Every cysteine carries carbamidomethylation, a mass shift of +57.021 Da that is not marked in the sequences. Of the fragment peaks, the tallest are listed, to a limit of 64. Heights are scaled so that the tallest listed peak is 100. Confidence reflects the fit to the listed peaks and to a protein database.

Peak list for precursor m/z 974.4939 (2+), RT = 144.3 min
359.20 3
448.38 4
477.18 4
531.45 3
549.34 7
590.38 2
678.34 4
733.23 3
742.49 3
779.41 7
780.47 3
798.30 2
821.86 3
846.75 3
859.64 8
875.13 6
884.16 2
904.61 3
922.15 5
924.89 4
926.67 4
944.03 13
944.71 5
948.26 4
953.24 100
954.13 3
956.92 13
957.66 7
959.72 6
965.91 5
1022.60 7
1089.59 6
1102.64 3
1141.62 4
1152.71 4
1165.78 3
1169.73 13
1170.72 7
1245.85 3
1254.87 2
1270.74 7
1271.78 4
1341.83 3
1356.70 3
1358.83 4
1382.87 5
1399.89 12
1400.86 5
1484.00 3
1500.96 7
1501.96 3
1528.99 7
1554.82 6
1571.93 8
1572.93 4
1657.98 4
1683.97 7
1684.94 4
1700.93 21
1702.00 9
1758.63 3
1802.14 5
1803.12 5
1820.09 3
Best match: (+43.01)-GVGYGILRYFTETAETK (90%)
Mods: carbamylation on the N-terminus; Formula: C88H134N22O28; Calculated mass: 1946.9738 Da; Intensity explained: 48%; Backbone bonds with an ion: 13 of 16; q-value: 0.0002; Protein: Surfactin synthase subunit 2 (srfAB, Q04747); Residues: 3443-3459; Protein's organism: Bacillus subtilis; Precursor neutral mass: 1946.973 Da; Order not shown by the fragments: G1-V2, G3-Y4, T16-K17
Fragment assignments: 359.20 y3-H2O+, 448.38 y4+, 477.18 b5+, 531.45 y5-H2O+, 549.34 y5+, 590.38 b6+, 678.34 y6+, 779.41 y7+, 780.47 y7+ M+1, 859.64 b8+, 875.13 y15++, 926.67 y8+, 1022.60 b9+, 1089.59 y9+, 1152.71 b10-NH3+, 1169.73 b10+, 1170.72 b10+ M+1, 1245.85 y10+, 1270.74 b11+, 1271.78 b11+ M+1, 1341.83 y11-NH3+, 1358.83 y11+, 1382.87 b12-NH3+, 1399.89 b12+, 1400.86 b12+ M+1, 1500.96 b13+, 1501.96 b13+ M+1, 1528.99 y13+, 1554.82 b14-NH3+, 1571.93 b14+, 1572.93 b14+ M+1, 1683.97 b15-NH3+, 1684.94 b15-NH3+ M+1, 1700.93 b15+, 1702.00 b15+ M+1

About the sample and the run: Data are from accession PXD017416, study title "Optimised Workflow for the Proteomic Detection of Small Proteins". Sampled organism(s): Bacillus subtilis subsp. subtilis str. 168. The digesting enzyme was trypsin. Method used for fragmentation: CID. Fragment m/z values are accurate only to about 0.5.